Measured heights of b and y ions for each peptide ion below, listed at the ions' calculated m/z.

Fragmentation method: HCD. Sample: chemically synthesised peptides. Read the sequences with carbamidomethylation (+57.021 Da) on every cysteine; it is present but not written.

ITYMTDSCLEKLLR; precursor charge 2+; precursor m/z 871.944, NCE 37
175.119	62	y1
215.139	22	b2
288.203	15	y2
401.287	21	y3
509.789	19	y8(2+)
529.382	27	y4
617.827	20	y10(2+)
658.425	20	y5
683.347	15	y11(2+)
771.509	30	y6
931.539	23	y7
1018.571	86	y8
1133.598	55	y9
1234.646	100	y10
1365.687	54	y11
1528.750	25	y12

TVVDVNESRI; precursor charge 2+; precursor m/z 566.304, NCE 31
132.102	1	y1
201.123	47	b2
288.203	1	y2
300.192	3	b3
359.198	1	y6(2+)
375.235	9	y3
415.219	5	b4
466.246	1	y8(2+)
504.278	5	y4
514.287	1	b5
618.321	27	y5
717.389	33	y6
832.416	58	y7
931.484	100	y8
1030.553	1	y9

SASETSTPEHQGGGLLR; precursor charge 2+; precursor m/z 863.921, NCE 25
159.076	2	b2
175.119	11	y1
375.151	2	b4
476.199	8	b5
515.330	4	y5
532.286	6	y10(2+)
563.231	4	b6
572.352	16	y6
582.810	8	y11(2+)
626.326	5	y12(2+)
664.278	8	b7
676.849	23	y13(2+)
700.410	14	y7
741.371	9	y14(2+)
784.887	29	y15(2+)
837.469	16	y8
966.512	2	y9
1027.433	7	b10
1063.564	100	y10
1155.491	9	b11
1164.612	15	y11
1251.644	14	y12
1269.534	2	b13
1352.692	9	y13
1552.724	7	b16

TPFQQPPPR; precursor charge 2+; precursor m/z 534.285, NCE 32
175.119	15	y1
199.108	10	b2
272.172	5	y2
346.176	8	b3
369.224	11	y3
466.277	100	y4
474.235	10	b4
483.761	28	y8(2+)
594.336	26	y5
602.293	11	b5
722.394	29	y6
869.463	33	y7
966.516	2	y8

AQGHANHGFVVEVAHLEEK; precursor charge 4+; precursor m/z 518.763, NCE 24
147.113	18	y1
200.103	17	b2
276.155	18	y2
328.174	6	y5(2+)
358.665	11	b7(2+)
363.693	7	y6(2+)
405.198	9	y3
413.227	20	y7(2+)
460.710	9	b9(2+)
473.237	5	b14(3+)
498.596	6	y13(3+)
510.244	89	b10(2+)
527.282	13	y9(2+)
559.778	6	b11(2+)
560.290	5	y15(3+)
576.817	12	y10(2+)
599.632	26	b17(3+)
605.976	11	y16(3+)
624.299	24	b12(2+)
624.983	100	y17(3+)
642.647	13	b18(3+)
650.351	9	y11(2+)
655.341	12	y5
673.834	16	b13(2+)
678.862	29	y12(2+)
709.352	7	b14(2+)
954.489	6	y8

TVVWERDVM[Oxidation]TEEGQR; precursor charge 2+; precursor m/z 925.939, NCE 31
175.119	78	y1
201.123	62	b2
300.192	32	b3
360.199	100	y3
486.271	8	b4
489.242	59	y4
618.284	23	y5
618.786	54	y10(2+)
719.332	24	y6
771.415	16	b6
776.346	13	y12(2+)
825.881	12	y13(2+)
866.367	13	y7
886.442	74	b7
965.436	31	y8
985.510	26	b8
1080.463	19	y9
1132.546	13	b9
1362.636	19	b11
1491.678	35	b12
1676.758	17	b14

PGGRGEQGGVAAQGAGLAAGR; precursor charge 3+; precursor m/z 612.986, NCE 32
155.081	4	b2
175.119	5	y1
212.103	2	b3
232.140	4	y2
272.664	1	y6(2+)
303.178	9	y3
341.667	5	b7(2+)
368.204	2	b4
370.178	3	b8(2+)
374.215	22	y4
398.688	31	b9(2+)
400.722	4	y9(2+)
425.226	2	b5
436.241	1	y10(2+)
448.223	52	b10(2+)
483.741	48	b11(2+)
487.299	8	y5
519.260	15	b12(2+)
544.320	43	y6
554.268	5	b6
583.289	11	b13(2+)
611.800	9	b14(2+)
615.357	21	y7
647.318	3	b15(2+)
672.379	100	y8
675.829	2	b16(2+)
682.327	8	b7
739.348	3	b8
796.370	28	b9
800.437	38	y9
870.448	5	y20(2+)
871.474	25	y10
895.438	21	b10
942.512	16	y11
966.475	15	b11
1037.512	15	b12
1165.571	2	b13

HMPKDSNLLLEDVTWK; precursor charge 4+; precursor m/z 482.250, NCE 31
147.113	71	y1
269.107	74	b2
333.192	44	y2
405.682	11	b7(2+)
434.240	100	y3
462.224	62	b8(2+)
518.766	61	b9(2+)
533.308	33	y4
575.308	24	b10(2+)
648.335	68	y5
697.343	15	b12(2+)
777.378	63	y6
890.440	41	b15(2+)
890.462	41	y7
923.440	10	b8

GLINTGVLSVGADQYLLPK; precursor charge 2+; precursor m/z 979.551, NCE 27
147.113	5	y1
171.113	7	b2
244.166	100	y2
284.197	12	b3
357.250	32	y3
398.240	6	b4
470.334	9	y4
499.287	12	b5
556.309	6	b6
633.397	6	y5
652.366	1	y12(2+)
655.377	24	b7
761.456	7	y6
768.461	13	b8
837.957	2	y16(2+)
855.493	5	b9
876.483	11	y7
894.499	1	y17(2+)
947.520	21	y8
954.562	4	b10
1004.541	98	y9
1011.583	2	b11
1082.620	1	b12
1103.609	33	y10
1190.642	74	y11
1303.726	75	y12
1325.706	1	b14
1402.794	10	y13
1459.816	29	y14
1488.769	1	b15
1560.863	12	y15
1601.853	3	b16
1674.906	7	y16
1714.937	4	b17

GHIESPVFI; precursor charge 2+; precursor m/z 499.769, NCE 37
132.102	46	y1
195.088	100	b2
279.170	58	y2
308.172	60	b3
311.153	6	b6(2+)
437.214	33	b4
524.246	85	b5
621.299	18	b6
720.367	26	b7
867.436	3	b8

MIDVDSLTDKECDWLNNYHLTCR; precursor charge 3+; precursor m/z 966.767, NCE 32
175.119	53	y1
245.132	44	b2
335.150	23	y2
360.159	100	b3
436.197	61	y3
539.248	18	y8(2+)
549.281	58	y4
595.790	22	y9(2+)
686.340	84	y5
849.404	39	y6
954.928	41	y14(2+)
963.447	36	y7
1012.441	18	y15(2+)
1062.965	34	y16(2+)
1077.489	69	y8
1163.023	50	y18(2+)
1190.573	43	y9
1220.536	21	y19(2+)
1327.584	32	y21(2+)
1376.653	42	y10

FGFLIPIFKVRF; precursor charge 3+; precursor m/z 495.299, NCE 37
166.086	43	y1
205.097	44	b2
275.179	52	y4(2+)
322.187	5	y2
348.713	5	y5(2+)
352.166	7	b3
405.255	4	y6(2+)
421.256	8	y3
453.782	48	y7(2+)
465.250	4	b4
532.321	4	b9(2+)
549.351	21	y4
696.419	46	y5
809.503	16	y6
906.556	100	y7
1019.640	6	y8

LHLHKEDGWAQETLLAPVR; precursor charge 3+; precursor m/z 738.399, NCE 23
175.119	15	y1
251.150	40	b2
371.240	43	y3
442.277	55	y4
555.361	88	y5
558.783	24	b9(2+)
594.301	62	b10(2+)
658.331	80	b11(2+)
668.445	45	y6
722.852	67	b12(2+)
769.493	56	y7
773.376	50	b13(2+)
829.918	79	b14(2+)
886.460	100	b15(2+)
898.536	52	y8
921.979	22	b16(2+)
925.481	30	y16(2+)
930.479	30	b8
982.023	59	y17(2+)
1026.594	30	y9
1116.558	16	b9
1187.596	17	b10

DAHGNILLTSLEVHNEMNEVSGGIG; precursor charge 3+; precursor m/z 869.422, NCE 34
187.071	6	b2
189.123	41	y2
246.145	11	y3
303.166	7	y4
324.130	57	b3
381.152	23	b4
390.198	15	y5
417.727	8	b8(2+)
468.251	8	b9(2+)
489.267	7	y6
495.195	40	b5
608.279	73	b6
721.363	59	b7
750.894	11	b14(2+)
807.915	14	b15(2+)
834.447	48	b8
872.437	73	b16(2+)
935.495	9	b9
937.957	35	b17(2+)
994.978	35	b18(2+)
1022.527	8	b10
1059.500	100	b19(2+)
1109.034	18	b20(2+)
1209.571	17	b23(2+)
1210.597	14	y23(2+)
1264.653	8	b12
1363.722	9	b13